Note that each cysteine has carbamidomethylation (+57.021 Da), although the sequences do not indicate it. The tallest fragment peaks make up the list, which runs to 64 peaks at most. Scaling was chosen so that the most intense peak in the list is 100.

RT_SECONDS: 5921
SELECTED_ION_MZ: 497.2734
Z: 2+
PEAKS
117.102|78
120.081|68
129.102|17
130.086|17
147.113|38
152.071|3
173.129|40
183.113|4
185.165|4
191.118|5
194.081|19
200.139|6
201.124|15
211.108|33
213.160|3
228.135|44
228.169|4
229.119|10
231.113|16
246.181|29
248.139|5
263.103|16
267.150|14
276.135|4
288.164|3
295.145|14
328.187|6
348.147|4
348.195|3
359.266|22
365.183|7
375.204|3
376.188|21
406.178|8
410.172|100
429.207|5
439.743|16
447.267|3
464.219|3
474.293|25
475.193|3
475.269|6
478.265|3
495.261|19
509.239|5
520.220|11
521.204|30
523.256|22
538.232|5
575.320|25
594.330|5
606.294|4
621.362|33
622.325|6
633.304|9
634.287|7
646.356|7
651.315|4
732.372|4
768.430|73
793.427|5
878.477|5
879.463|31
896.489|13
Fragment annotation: 147.113 y1 | 793.427 y7 | 201.124 b2 | 348.195 b3 | 646.356 b6 | 129.102 y1-H2O | 130.086 y1-NH3 | 183.113 b2-H2O | 173.129 a2 | 120.081 imm. F
Rank 1: SLFNALSNK
Estimated probability: 90%
Lower-ranked matches: none close
Modifications: none
Formula: C44H72N12O14
Calculated monoisotopic mass: 992.5291 Da
Bonds covered: 4 of 8
Observed mass: 992.532 Da

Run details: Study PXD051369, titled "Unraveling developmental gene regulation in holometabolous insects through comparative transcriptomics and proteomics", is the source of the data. The biological material was derived from Bombyx mori. Sample conditions: material: whole animal; time: egg, freshly laid (white); stage: egg. Proteins were subjected to digestion with trypsin. Spectra from Orbitrap Exploris 480, fragmentation method HCD.